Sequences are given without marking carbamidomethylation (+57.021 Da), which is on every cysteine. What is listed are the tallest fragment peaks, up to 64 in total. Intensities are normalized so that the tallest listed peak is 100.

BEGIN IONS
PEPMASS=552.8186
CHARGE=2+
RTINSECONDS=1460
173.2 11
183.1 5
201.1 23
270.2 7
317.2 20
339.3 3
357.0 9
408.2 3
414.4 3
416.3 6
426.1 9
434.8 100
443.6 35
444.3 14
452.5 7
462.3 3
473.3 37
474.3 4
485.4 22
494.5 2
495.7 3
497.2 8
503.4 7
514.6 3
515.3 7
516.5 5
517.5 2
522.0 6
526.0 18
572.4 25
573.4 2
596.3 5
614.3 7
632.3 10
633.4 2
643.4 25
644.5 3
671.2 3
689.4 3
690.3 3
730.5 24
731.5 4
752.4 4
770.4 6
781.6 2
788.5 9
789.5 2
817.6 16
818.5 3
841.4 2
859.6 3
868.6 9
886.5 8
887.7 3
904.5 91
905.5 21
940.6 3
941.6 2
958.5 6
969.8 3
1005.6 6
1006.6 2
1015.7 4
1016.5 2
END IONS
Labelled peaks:
- y3, 317.2
- y4, 416.3
- y5, 473.3
- y6, 572.4
- y7, 643.4
- y8, 730.5
- y9, 817.6
- y10, 904.5
- y11, 1005.6
- y11^2, 503.4
- b2, 201.1
- b5, 462.3
- b7, 632.3
- b8, 689.4
- b9, 788.5
- b10, 859.6
- b11, 958.5
- y10-H2O, 886.5
- b2-H2O, 183.1
- b3-H2O, 270.2
- b5-H2O, 444.3
- b6-H2O, 515.3
- b7-H2O, 614.3
- b9-H2O, 770.4
- b10-H2O, 841.4
- b11-H2O, 940.6
- a2, 173.2
- y5 13C, 474.3
- y6 13C, 573.4
- b7 13C, 633.4
- y7 13C, 644.5
- y8 13C, 731.5
- b9 13C, 789.5
- y9 13C, 818.5
- y10-H2O 13C, 887.7
- y10 13C, 905.5
- y11 13C, 1006.6
Potential peptides:
- VTSSSAVGVAVK [secure]
PTMs: none
Formula: C47H85N13O17
Theoretical neutral mass: 1103.6186 Da
Error: +3.6 ppm
Bond coverage: 11 of 11
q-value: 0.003
Observed mass: 1103.623 Da
Specificity: one end was not made by the enzyme
Order not fixed by the main ion series: none

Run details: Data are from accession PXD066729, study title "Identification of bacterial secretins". Cell envelopes isolated by mechanical breakage and differential centrifugation, Triton X-100 autolysis, ultracentrifugation, CsCl and sucrose gradients; nozzle-enriched fractions or SDS-PAGE bands trypsin-digested; label-free LC-MS/MS on Orbitrap Elite. Sample conditions: organism: Myxococcus xanthus; strain: DK1622; material: cell envelope. Proteins were digested with trypsin. Fragmentation was carried out by CID, with LTQ Orbitrap Elite as the instrument. Fragment tolerance: 0.5 m/z.